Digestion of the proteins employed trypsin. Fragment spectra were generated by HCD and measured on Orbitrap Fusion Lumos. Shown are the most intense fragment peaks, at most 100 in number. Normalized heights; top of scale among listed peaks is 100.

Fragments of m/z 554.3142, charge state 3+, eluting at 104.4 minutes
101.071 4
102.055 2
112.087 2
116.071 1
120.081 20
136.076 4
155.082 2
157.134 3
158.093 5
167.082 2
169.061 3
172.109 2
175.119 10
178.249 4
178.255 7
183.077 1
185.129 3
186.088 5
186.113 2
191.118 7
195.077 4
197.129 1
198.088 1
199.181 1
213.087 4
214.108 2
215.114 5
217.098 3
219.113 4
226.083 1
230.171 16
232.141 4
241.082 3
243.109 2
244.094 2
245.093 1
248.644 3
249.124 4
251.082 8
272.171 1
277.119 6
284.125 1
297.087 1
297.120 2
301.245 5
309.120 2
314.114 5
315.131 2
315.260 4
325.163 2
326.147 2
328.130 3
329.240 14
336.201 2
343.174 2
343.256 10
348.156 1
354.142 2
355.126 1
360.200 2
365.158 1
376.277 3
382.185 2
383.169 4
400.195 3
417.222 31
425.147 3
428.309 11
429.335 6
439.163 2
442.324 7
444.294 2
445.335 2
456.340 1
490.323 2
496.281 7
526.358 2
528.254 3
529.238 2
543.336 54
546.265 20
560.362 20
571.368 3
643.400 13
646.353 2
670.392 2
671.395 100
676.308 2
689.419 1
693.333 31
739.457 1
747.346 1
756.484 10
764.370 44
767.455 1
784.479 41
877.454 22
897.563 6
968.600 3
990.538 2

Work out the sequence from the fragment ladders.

The precursor, m/z 554.3142 with charge state 3+, has neutral mass 1659.921 Da.

For the y series, read from the C-terminus and start from water plus a proton (19.018):
y1 175.119: +156.101 = R
y2 232.141: +57.022 = G
y3 360.200: +128.059 = Q
y4 417.222: +57.022 = G
y5 546.265: +129.043 = E
y6 693.333: +147.068 = F
y7 764.370: +71.037 = A
y8 877.454: +113.084 = L/I
y9 990.538: +113.084 = L/I
Going from the last y ion to the whole peptide (MH+): 670.39 = a gap of unknown composition

For the b series, read from the N-terminus and start from a proton (1.007):
b1 329.240: +328.233 = V with the terminal +229.16
b2 428.309: +99.069 = V
b3 543.336: +115.027 = D
b4 671.395: +128.059 = Q
b5 784.479: +113.084 = L/I
b6 897.563: +113.084 = L/I
b7 968.600: +71.037 = A

Peptide matched to the spectrum: (+229.16)-VVDQILAFEGQGR, computed mass 1659.915 Da. These steps cannot tell L from I.

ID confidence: 0.99
Peak identities:
b4: 671.40
b3: 543.34
y7: 764.37
b5: 784.48
y6: 693.33
y4: 417.22
y8: 877.45
y5: 546.27
imm(F): 120.08
intact tag: 230.17
b1: 329.24
a4: 643.40
b2: 428.31
a5: 756.48
y1: 175.12
internal AF-CO: 191.12
internal FE: 277.12
b6: 897.56
y1-NH3: 158.09
internal GQ: 186.09
a1: 301.25
y2-NH3: 215.11
internal AF: 219.11
imm(Q): 101.07
internal FE-CO: 249.12
y2: 232.14
b7: 968.60
y4-NH3: 400.20
internal LA: 185.13
internal LA-CO: 157.13
y5-H2O: 528.25
internal EGQ-H2O: 297.12
y3: 360.20
y6-NH3: 676.31
y3-NH3: 343.17
y9: 990.54
internal DQ: 244.09
internal GQG: 243.11
imm(R-NH3): 112.09
imm(E): 102.06
y5-NH3: 529.24
internal EGQ: 315.13
internal AFE: 348.16
y7-NH3: 747.35
b5-NH3: 767.46